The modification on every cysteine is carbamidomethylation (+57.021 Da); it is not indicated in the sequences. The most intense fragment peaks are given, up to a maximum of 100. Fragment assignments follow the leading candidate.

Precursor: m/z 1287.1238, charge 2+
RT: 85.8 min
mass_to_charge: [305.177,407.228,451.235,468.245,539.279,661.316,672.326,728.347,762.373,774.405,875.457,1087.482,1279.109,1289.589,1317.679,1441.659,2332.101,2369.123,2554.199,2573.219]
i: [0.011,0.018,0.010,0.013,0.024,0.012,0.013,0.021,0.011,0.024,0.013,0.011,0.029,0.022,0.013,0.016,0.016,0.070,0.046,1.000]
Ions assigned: 305.18 is y3 | 468.25 is y4 | 539.28 is y5 | 774.41 is b7 | 875.46 is b8 | 1317.68 is b13 | 1441.66 is y15
Putative peptide: LEFVDVATGSLGQGLGAACGMAYTGK
Match probability: 90%
Could also be: -
Monoisotopic mass: 2572.2302 Da

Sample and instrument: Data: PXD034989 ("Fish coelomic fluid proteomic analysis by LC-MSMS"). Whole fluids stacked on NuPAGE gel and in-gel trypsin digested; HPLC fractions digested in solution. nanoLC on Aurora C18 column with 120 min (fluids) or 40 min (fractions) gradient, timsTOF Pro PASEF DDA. The proteins had been digested by trypsin. Measured on timsTOF Pro.